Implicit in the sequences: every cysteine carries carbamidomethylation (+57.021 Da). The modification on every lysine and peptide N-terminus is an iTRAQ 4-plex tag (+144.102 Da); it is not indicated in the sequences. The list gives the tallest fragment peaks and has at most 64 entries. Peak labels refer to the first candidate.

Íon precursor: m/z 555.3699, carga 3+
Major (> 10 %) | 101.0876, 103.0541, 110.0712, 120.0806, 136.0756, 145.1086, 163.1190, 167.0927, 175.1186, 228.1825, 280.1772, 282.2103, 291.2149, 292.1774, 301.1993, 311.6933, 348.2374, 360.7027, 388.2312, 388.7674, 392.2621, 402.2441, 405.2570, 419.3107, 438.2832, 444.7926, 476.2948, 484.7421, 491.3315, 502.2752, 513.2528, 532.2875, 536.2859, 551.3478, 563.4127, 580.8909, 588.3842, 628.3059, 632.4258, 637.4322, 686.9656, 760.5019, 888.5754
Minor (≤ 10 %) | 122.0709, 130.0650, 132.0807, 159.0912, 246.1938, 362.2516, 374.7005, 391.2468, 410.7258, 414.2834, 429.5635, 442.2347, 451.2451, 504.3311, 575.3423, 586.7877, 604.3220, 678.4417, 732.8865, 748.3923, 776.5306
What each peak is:
120.0806	Imm-F
145.1086	tag ion
282.2103	y2^2+
291.2149	y1
292.1774	b1
388.7674	b4^2+
391.2468	b2
444.7926	y5^2+
504.3311	b3
551.3478	b7^2+
563.4127	y2
580.8909	y6^2+
637.4322	y7^2+
678.4417	y3
686.9656	y8^2+
776.5306	b4
888.5754	y5
Match: FVIKPIDKK
Reliability: 99%
Molecular formula: C69[13C]12H138N16[15N]4O16
Share of listed intensity explained: 34%
Backbone bonds with an ion: 7 of 8
Residues whose order the peaks leave open: P5-I6

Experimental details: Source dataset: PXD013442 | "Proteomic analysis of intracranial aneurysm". Sample origin: Homo sapiens. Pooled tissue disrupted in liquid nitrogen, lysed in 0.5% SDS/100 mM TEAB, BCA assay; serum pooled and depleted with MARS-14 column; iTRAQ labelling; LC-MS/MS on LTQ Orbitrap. Sample conditions: material: brain vessel tissue; groups in itraq mix: control and three intracranial aneurysm subgroups (pooled). Proteins were cut into peptides with trypsin. Spectra from LTQ Orbitrap, fragmentation method HCD.